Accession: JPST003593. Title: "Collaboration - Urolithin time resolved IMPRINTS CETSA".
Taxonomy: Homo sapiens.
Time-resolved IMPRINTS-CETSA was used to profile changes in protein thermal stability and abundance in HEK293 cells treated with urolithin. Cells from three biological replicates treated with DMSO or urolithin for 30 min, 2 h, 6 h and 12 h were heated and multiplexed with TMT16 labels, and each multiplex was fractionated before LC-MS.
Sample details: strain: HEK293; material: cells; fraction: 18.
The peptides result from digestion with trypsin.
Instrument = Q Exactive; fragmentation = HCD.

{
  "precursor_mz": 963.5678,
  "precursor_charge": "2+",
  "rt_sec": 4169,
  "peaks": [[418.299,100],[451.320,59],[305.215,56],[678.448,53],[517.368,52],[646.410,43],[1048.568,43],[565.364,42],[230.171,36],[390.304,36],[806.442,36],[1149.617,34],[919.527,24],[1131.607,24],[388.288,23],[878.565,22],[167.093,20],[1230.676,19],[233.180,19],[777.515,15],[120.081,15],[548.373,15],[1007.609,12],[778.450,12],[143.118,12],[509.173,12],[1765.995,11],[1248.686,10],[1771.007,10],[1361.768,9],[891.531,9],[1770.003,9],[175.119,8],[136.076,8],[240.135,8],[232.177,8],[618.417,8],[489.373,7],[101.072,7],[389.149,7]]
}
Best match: [TMTpro]-LVEC[Carbamidomethyl]LETVLNK[TMTpro] - 0.99
Monoisotopic mass: 1925.1153 Da; Mass error: +3.0 ppm; Matched intensity: 77%; Bond coverage: 10 of 10; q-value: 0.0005; Protein match: AP-2 complex subunit alpha-1 (AP2A1, O95782); Location: 280-290; Measured neutral mass: 1925.121 Da; Order taken from the database: none
What each peak is:
- 305.215: cleaved tag
- 389.149: internal VEC[Carbamidomethyl]
- 390.304: a1
- 418.299: b1
- 451.320: y1
- 489.373: a2
- 517.368: b2
- 565.364: y2
- 618.417: a3
- 646.410: b3
- 678.448: y3
- 777.515: y4
- 778.450: a4
- 806.442: b4
- 878.565: y5
- 891.531: a5
- 919.527: b5
- 1007.609: y6
- 1048.568: b6
- 1131.607: b7-H2O
- 1149.617: b7
- 1230.676: b8-H2O
- 1248.686: b8
- 1361.768: b9